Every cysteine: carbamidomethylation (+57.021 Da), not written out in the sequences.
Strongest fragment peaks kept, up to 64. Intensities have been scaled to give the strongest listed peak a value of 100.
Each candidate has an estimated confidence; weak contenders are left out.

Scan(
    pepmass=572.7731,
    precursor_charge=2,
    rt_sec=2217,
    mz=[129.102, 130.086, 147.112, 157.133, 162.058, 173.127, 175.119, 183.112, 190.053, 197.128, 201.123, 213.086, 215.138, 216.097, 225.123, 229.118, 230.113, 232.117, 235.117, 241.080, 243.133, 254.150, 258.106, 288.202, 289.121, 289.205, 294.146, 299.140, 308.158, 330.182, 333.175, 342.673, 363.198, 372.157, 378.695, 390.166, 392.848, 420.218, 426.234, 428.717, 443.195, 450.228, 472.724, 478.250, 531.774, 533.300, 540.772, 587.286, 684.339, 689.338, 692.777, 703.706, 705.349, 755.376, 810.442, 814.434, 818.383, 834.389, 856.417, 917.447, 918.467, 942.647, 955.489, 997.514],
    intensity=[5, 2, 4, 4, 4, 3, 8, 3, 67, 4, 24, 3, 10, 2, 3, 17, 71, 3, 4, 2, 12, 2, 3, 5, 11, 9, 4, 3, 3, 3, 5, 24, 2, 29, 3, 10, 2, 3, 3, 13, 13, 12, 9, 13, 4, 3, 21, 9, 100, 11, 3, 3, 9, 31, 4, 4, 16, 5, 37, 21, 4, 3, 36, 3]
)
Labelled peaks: {"y1": 175.119, "y3": 363.198, "y4": 450.228, "y5": 587.286, "y5++": 294.146, "y6": 684.339, "y6++": 342.673, "y7": 755.376, "y8": 856.417, "y8++": 428.717, "y9": 955.489, "y9++": 478.250, "b1": 190.053, "b2": 289.121, "b3": 390.166, "b2-CH4SO": 225.123, "b3-H2O": 372.157, "b4-H2O": 443.195, "a1": 162.058, "precursor-CH4SO++": 540.772, "int. VT-CO": 173.127, "int. VT-H2O": 183.112, "int. VT": 201.123, "int. PH": 235.117}
ID: [Acetyl]-M[Oxidation]VTAPHSSTR, 0.99
Modified residues: acetylation on the N-terminus and oxidation on M1 | Elemental formula: C46H77N15O17S | Calculated mass: 1143.5343 Da | Error: -2.3 ppm | Intensity explained: 63% | Observed mass: 1143.532 Da

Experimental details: The sample comes from Homo sapiens. The peptide ions were fragmented by HCD.